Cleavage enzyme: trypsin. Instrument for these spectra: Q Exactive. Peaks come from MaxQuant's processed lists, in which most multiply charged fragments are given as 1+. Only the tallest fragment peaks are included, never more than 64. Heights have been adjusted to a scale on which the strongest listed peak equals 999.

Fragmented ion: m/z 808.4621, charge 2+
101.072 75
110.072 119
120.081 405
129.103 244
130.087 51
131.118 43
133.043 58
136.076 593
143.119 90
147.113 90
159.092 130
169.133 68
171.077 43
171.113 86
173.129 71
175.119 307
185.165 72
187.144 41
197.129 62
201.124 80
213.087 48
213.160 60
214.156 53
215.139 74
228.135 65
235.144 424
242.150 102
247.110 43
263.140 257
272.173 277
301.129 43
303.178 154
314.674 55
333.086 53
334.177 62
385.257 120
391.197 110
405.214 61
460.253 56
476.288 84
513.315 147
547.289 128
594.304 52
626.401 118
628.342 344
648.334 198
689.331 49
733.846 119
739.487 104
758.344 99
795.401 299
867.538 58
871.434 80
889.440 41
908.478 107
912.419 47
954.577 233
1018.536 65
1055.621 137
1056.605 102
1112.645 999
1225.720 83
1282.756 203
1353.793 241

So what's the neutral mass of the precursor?
Evaluating 2 × (m/z − 1.00728) gives 1614.910 Da.

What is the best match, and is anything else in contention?
YVAGIGTSQLLQLPR (high)

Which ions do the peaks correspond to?
y10 at 1112.65; imm(Y) at 136.08; a2 at 235.14; y1 at 175.12; y2 at 272.17; b2 at 263.14; y13 at 1353.79; y8 at 954.58; y12 at 1282.76; y4 at 513.32; y9 at 1055.62; y3 at 385.26; y5 at 626.40; b4 at 391.20; y6 at 739.49; internal-QL at 242.15; internal-VA-CO at 143.12; internal-VA at 171.11; y11 at 1225.72; imm(Q) at 101.07; internal-VAG at 228.14; b3 at 334.18; y7 at 867.54; internal-QL-CO at 214.16